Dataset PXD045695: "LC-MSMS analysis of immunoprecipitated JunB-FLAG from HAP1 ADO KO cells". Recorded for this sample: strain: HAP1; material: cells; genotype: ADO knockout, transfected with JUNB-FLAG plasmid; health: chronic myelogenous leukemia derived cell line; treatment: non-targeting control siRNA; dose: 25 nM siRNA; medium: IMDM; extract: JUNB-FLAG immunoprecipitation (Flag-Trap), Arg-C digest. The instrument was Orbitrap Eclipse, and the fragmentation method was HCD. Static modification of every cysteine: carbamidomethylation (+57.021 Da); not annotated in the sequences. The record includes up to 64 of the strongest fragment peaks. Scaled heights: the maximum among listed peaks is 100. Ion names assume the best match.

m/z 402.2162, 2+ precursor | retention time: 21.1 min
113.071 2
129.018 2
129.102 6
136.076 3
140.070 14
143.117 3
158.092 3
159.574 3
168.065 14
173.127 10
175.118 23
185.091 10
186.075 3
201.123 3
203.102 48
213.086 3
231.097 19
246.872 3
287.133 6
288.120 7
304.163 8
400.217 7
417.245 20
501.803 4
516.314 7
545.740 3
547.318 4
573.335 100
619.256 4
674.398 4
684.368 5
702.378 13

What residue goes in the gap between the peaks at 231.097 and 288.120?
The interval measures 57.023 and matches glycine (G), residue mass 57.021.

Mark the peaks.
175.118 y1
304.163 y2
417.245 y3
516.314 y4
573.335 y5
702.378 y6
231.097 b2
288.120 b3
158.092 y1-17
287.133 y2-17
400.217 y3-17
684.368 y6-18
213.086 b2-18
203.102 a2

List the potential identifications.
* TEGVLER - very strong

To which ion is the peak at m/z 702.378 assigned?
The peak at m/z 702.378 is assigned to y6, which represents the last 6 residues (EGVLER), charge 1+.

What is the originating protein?
Uncharacterized protein C1orf50 (C1orf50, Q9BV19), residues 10 to 16.

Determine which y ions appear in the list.
y1, y2, y3, y4, y5 and y6.

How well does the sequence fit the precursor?
The calculated value is m/z 402.2165, and the resulting error is -0.8 ppm.